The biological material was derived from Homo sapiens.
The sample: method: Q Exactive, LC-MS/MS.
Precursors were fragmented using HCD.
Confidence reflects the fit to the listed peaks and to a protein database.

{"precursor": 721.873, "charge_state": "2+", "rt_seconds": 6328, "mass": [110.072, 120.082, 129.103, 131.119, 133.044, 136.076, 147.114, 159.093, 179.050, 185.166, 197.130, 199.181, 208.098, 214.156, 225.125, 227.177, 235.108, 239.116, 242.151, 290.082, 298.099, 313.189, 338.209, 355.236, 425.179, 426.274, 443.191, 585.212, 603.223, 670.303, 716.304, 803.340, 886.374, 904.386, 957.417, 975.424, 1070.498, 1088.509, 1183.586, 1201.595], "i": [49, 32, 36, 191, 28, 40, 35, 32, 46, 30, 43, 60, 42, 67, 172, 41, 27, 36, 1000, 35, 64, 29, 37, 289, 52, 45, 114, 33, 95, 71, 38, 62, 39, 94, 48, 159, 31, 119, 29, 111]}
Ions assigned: 443.191: y4+; 603.223: y5+; 716.304: y6+; 803.340: y7+; 904.386: y8+; 975.424: y9+; 1088.509: y10+; 1201.595: y11+; 242.151: b2+; 355.236: b3+; 425.179: y4-H2O+; 585.212: y5-H2O+; 886.374: y8-H2O+; 957.417: y9-H2O+; 1070.498: y10-H2O+; 1183.586: y11-H2O+; 225.125: b2-NH3+; 338.209: b3-NH3+; 214.156: a2+; 199.181: int(II-CO); 227.177: int(II); 239.116: int(HT); 298.099: int(C[Carbamidomethyl]H); 426.274: int(QIIA); 110.072: imm. H; 133.044: imm. C(cam)
Leading candidate: IQIIATSLC[Carbamidomethyl]HTDA
Probability: 99%
Modifications: carbamidomethylation on C9
Calculated mass: 1441.7235 Da
Explained intensity: 81%
Bond coverage: 8 of 12
Order taken from the database: I1-Q2, H10-A13